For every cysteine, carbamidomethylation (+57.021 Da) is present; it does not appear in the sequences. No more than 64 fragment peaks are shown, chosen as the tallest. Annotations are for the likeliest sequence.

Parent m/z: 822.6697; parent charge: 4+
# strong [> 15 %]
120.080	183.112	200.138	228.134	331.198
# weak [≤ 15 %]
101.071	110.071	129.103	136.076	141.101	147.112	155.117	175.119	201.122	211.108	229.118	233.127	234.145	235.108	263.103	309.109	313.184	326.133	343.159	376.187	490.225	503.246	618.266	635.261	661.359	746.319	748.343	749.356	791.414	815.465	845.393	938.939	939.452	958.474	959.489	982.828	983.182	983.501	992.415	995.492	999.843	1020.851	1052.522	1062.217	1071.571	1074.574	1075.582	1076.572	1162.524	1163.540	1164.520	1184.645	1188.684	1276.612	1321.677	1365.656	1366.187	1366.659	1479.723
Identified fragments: 147.112 = y1 | 234.145 = y2 | 331.198 = y3 | 503.246 = y5 | 618.266 = y6 | 746.319 = y7 | 845.393 = y8 | 958.474 = y9 | 1071.571 = y10 | 1184.645 = y11 | 661.359 = y12(2+) | 791.414 = y14(2+) | 1020.851 = y25(3+) | 228.134 = b2 | 343.159 = b3 | 490.225 = b4 | 1052.522 = b16(2+) | 129.103 = y1-18 | 313.184 = y3-18 | 211.108 = b2-17 | 326.133 = b3-17 | 200.138 = a2 | 201.122 = LD-28 internal | 229.118 = LD internal | 235.108 = DF-28 internal | 263.103 = DF internal | 376.187 = LDF internal | 101.071 = immonium Q | 110.071 = immonium H | 120.080 = immonium F | 136.076 = immonium Y
First choice: NLDFLEM(+15.99)WRPFLQPYHLIIVQDGDPSK [99%]
Modifications: oxidation on M7 | Precursor mass error: +0.4 ppm | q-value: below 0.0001 | Residues whose order the peaks leave open: N1-L2, L5-Q13, P14-Y15, G23-D24
Likely co-fragmented peptide: YKELQDIIAILGLDELSEEDR/3 at m/z 821.43, with 175.119 = y1 | 635.261 = y5 | 748.343 = y6 | 992.415 = y8 | 1074.574 = b9 | 1162.524 = y10

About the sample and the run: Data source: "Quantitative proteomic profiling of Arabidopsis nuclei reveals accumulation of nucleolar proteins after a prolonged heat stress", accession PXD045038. The sample is from Arabidopsis thaliana. The sample: strain: Col-0; material: seedling nuclei; time: 15-day-old seedlings; medium: MS medium with 1% sucrose; extract: nuclear protein extract. Proteins were subjected to digestion with trypsin. The mass spectrometer used for acquisition was Q Exactive Plus.